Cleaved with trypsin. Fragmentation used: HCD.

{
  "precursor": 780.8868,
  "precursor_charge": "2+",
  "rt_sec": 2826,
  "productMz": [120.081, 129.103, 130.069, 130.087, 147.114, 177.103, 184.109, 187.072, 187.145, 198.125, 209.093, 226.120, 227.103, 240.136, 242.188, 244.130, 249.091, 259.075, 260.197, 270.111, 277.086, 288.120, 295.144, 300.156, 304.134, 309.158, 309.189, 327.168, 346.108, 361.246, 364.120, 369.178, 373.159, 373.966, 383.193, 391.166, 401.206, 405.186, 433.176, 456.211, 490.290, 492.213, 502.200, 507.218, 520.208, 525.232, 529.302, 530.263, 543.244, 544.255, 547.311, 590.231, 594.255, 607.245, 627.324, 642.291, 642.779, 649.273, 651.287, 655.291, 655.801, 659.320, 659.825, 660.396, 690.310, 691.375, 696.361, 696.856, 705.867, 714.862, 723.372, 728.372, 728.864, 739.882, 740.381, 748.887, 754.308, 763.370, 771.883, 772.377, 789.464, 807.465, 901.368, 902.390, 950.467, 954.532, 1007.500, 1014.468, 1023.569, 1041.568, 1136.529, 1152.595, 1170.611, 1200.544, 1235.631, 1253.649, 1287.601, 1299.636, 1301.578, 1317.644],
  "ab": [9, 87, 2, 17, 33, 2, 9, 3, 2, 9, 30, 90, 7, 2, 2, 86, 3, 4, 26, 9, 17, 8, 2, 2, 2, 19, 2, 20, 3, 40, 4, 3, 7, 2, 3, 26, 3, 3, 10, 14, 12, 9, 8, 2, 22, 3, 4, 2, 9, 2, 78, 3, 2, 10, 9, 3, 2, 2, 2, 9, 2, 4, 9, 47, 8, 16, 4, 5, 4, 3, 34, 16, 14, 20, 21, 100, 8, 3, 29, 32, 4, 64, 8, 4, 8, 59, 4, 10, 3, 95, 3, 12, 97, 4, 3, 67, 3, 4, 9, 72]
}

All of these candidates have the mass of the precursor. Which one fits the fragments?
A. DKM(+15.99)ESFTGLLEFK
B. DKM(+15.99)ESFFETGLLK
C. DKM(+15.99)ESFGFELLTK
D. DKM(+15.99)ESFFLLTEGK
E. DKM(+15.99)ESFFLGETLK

E. Matched b and y ions per candidate: 13 for A, 18 for B, 15 for C, 17 for D and 23 for E.

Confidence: almost certain, 99%
Fragment assignments:
| m/z | ion |
|---|---|
| 120.081 | imm F |
| 129.103 | y1-H2O |
| 130.087 | y1-NH3 |
| 147.114 | y1 |
| 187.072 | internal GE |
| 226.120 | b2-H2O |
| 227.103 | b2-NH3 |
| 242.188 | y2-H2O |
| 244.130 | b2 |
| 249.091 | internal M(+15.99)E-CO |
| 259.075 | internal M(+15.99)E-H2O |
| 260.197 | y2 |
| 270.111 | internal GET-H2O |
| 277.086 | internal M(+15.99)E |
| 288.120 | internal GET |
| 295.144 | internal FF |
| 300.156 | internal LGE |
| 327.168 | b3-CH4SO |
| 346.108 | internal M(+15.99)ES-H2O |
| 361.246 | y3 |
| 364.120 | internal M(+15.99)ES |
| 373.159 | b3-H2O |
| 391.166 | b3 |
| 401.206 | internal LGET |
| 456.211 | b4-CH4SO |
| 490.290 | y4 |
| 492.213 | a4 |
| 502.200 | b4-H2O |
| 520.208 | b4 |
| 529.302 | y5-H2O |
| 543.244 | b5-CH4SO |
| 547.311 | y5 |
| 607.245 | b5 |
| 627.324 | y11-CH4SO^2 |
| 642.291 | b11-H2O^2 |
| 642.779 | b11-NH3^2 |
| 651.287 | b11^2 |
| 659.320 | y11^2 |
| 660.396 | y6 |
| 690.310 | b6-CH4SO |
| 691.375 | y12-CH4SO^2 |
| 714.862 | y12-NH3^2 |
| 723.372 | y12^2 |
| 748.887 | precursor-CH4SO^2 |
| 754.308 | b6 |
| 771.883 | precursor-H2O^2 |
| 772.377 | precursor-NH3^2 |
| 807.465 | y7 |
| 901.368 | b7 |
| 950.467 | b8-CH4SO |
| 954.532 | y8 |
| 1014.468 | b8 |
| 1041.568 | y9 |
| 1136.529 | b10-CH4SO |
| 1152.595 | y10-H2O |
| 1170.611 | y10 |
| 1200.544 | b10 |
| 1253.649 | y11-CH4SO |
| 1299.636 | y11-H2O |
| 1301.578 | b11 |
| 1317.644 | y11 |